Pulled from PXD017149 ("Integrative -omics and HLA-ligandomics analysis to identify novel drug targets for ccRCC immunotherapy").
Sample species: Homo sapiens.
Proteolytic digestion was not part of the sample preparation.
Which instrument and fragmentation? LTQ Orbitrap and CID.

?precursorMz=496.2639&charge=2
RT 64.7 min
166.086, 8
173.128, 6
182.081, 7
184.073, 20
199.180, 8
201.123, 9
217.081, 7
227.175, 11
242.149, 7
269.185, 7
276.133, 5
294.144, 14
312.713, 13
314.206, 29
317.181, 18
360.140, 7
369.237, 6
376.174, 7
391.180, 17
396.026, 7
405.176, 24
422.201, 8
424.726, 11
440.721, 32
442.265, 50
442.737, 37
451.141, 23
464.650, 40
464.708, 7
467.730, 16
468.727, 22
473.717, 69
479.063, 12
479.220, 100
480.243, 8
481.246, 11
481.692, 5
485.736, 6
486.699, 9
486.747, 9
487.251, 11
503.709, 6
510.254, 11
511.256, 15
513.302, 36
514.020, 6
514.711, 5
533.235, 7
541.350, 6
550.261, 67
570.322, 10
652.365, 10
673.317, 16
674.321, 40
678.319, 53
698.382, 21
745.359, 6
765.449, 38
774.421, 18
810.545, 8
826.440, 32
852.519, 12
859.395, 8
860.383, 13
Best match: SLIQAGQQF
Estimated probability: 99%
PTMs: none; Calculated monoisotopic mass: 990.5134 Da; Precursor error: -0.2 ppm; Explained intensity: 43%; Measured neutral mass: 990.513 Da; Order taken from the database: S1-L2
Assigned peaks:
- y4, 479.220
- y5, 550.261
- y6, 678.319
- b4, 442.265
- b5, 513.302
- b8, 826.440
- b3, 314.206
- y3-NH3, 405.176
- b7, 698.382
- y2, 294.144
- int(LI), 227.175
- b6, 570.322
- b2, 201.123
- int(LI-CO), 199.180
- y3, 422.201
- y1, 166.086
- int(IQ), 242.149
- y5-NH3, 533.235
- a2, 173.128
- y2-H2O, 276.133
Apparently also in the isolation window: SEPPVYANL, charge 2, m/z 495.25; its peaks: b2 217.081, y3 317.181, y4 480.243, b5 510.254, b6 673.317